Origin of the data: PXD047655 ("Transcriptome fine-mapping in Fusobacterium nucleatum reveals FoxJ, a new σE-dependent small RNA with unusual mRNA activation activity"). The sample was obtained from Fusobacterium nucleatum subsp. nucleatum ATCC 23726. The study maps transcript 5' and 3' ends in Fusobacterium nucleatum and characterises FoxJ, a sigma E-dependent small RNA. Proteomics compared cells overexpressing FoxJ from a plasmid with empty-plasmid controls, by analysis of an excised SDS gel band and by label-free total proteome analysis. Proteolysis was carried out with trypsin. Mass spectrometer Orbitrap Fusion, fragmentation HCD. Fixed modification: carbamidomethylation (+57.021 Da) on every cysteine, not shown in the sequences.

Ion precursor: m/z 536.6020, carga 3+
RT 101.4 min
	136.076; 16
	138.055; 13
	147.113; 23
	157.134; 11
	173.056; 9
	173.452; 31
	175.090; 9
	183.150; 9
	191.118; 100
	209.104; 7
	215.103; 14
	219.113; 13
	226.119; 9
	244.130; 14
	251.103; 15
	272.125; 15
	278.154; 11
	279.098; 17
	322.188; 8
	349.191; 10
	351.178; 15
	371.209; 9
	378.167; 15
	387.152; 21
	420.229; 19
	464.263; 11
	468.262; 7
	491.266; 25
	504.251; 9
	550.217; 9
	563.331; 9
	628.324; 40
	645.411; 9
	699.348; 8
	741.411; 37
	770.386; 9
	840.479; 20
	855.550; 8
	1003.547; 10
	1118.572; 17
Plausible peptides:
- AFDGVDYVIHAAAMK (prob. 99%)
Molecular formula: C73H110N18O21S | Precursor error: +1.7 ppm | Explained intensity: 73% | Bonds covered: 11 of 14 | From protein: UDP-N-acetylglucosamine 4,6-dehydratase (pseB, Q8R6G1) | Residues: 78-92 | Precursor neutral mass: 1606.784 Da
Fragment matches:
  147.11 y1
  278.15 y2
  349.19 y3
  420.23 y4
  491.27 y5
  628.32 y6
  741.41 y7
  371.21 y7^2
  840.48 y8
  1003.55 y9
  1118.57 y10
  219.11 b2
  191.12 a2
  173.06 int DG
  209.10 int HA
  215.10 int VD
  251.10 int DY-CO
  272.13 int DGV
  279.10 int DY
  322.19 int IHA
  351.18 int HAAA
  378.17 int VDY
  387.15 int DGVD
  136.08 imm. Y